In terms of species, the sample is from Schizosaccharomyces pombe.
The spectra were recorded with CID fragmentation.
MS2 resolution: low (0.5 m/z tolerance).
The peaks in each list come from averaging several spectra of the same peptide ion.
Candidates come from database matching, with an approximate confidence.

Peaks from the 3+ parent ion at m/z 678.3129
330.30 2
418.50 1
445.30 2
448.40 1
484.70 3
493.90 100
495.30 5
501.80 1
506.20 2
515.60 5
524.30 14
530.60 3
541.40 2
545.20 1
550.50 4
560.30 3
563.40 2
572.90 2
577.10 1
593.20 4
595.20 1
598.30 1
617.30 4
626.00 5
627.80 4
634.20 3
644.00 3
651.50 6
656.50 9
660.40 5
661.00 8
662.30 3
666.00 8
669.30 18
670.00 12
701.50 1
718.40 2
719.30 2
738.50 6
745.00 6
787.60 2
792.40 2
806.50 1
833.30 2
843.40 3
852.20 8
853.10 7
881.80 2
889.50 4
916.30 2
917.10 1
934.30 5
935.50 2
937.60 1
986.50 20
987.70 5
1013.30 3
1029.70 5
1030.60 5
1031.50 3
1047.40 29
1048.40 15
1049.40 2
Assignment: SLESQNM(+15.99)QLPPDNDTATR - 0.99
Formula: C81H133N25O34S; Calculated mass: 2031.9167 Da; Stretches of unproven order: S1-E3, S4-Q5, N6-Q8, D12-N13, D14-R18
Annotated peaks:
493.90 y9++
1047.40 b9
986.50 y9
1048.40 b9 M+1
524.30 b9++
670.00 b12-H2O++
852.20 y15++
745.00 y13++
934.30 b8
889.50 y8
550.50 y10++
563.40 y5
572.90 b10++
792.40 y7